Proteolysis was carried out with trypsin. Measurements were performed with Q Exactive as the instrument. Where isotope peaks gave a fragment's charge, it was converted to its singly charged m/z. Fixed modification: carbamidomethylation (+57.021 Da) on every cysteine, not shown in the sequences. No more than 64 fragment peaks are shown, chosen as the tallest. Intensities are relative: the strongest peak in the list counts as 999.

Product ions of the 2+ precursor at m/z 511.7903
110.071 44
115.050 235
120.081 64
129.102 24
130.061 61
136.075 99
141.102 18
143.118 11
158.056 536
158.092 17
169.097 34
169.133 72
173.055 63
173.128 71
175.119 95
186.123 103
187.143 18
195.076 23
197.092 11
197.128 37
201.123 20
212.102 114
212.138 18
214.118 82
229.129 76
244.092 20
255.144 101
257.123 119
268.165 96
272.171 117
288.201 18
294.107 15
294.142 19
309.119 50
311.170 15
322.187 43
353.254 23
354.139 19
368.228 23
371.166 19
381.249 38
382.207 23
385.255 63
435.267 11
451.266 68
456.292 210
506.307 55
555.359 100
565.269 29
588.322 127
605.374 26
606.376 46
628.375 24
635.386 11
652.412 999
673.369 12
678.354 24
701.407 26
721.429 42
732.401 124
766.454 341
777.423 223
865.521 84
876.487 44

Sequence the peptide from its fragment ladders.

The precursor appears at m/z 511.7903 with charge 2+; its neutral mass is 1021.566 Da.

y ions in order from the C-terminus, measured from water plus a proton (19.018):
y1 175.119: +156.101 = R
y2 272.171: +97.052 = P
y3 385.255: +113.084 = L/I
y4 456.292: +71.037 = A
y5 555.359: +99.067 = V
y6 652.412: +97.053 = P
y7 766.454: +114.042 = N
y8 865.521: +99.067 = V
How far from the last y ion to MH+? 157.05 = N with the terminal +43.01

Take a proton (1.007) as the start and read the b series from the N-terminus:
b1 158.056: +157.049 = N with the terminal +43.01
b2 257.123: +99.067 = V
b3 371.166: +114.043 = N

Peptide: (+43.01)-NVNPVALPR | calculated mass: 1021.567 Da. These steps cannot tell L from I.

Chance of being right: 90%
Assigned peaks: {"a1": 130.06, "b1": 158.06, "y1-NH3": 158.09, "int PV-CO": 169.13, "y1": 175.12, "int VN-CO": 186.12, "int PV": 197.13, "int NP": 212.10, "int VN": 214.12, "a2": 229.13, "y2-NH3": 255.14, "b2": 257.12, "int PVA": 268.17, "y2": 272.17, "int VNP": 311.17, "b3-NH3": 354.14, "y3-NH3": 368.23, "b3": 371.17, "int PVAL": 381.25, "int NPVA": 382.21, "y3": 385.26, "y4": 456.29, "y5": 555.36, "y6-NH3": 635.39, "y6": 652.41, "y7": 766.45, "y8": 865.52}